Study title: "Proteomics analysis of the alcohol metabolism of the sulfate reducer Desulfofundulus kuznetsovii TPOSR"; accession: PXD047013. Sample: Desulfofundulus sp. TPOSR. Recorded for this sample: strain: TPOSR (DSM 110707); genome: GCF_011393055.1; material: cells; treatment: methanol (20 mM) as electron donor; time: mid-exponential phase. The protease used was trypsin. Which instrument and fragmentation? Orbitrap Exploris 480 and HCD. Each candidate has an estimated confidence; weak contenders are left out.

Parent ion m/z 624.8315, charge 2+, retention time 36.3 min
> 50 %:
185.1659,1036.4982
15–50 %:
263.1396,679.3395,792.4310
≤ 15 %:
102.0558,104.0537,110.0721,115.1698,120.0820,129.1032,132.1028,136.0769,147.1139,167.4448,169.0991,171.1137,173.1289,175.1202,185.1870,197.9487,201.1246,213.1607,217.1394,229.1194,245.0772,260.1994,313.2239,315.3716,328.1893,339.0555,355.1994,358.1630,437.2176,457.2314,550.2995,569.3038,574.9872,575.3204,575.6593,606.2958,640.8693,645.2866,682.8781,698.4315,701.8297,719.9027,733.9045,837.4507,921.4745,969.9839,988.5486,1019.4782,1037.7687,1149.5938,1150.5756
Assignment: VIDELEIFDR - almost certain
Elemental formula: C56H89N13O19; Precursor error: +6.9 ppm; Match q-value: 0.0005; Precursor neutral mass: 1247.648 Da
Ions assigned: {"y1": 175.1202, "y3": 437.2176, "y4": 550.2995, "y5": 679.3395, "y6": 792.4310, "y7": 921.4745, "y8": 1036.4982, "y9": 1149.5938, "b2": 213.1607, "b3": 328.1893, "b4": 457.2314, "y8-NH3": 1019.4782, "a2": 185.1659, "internal ID-CO": 201.1246, "internal ID": 229.1194, "internal DE": 245.0772, "internal IDE": 358.1630, "E immonium": 102.0558, "F immonium": 120.0820}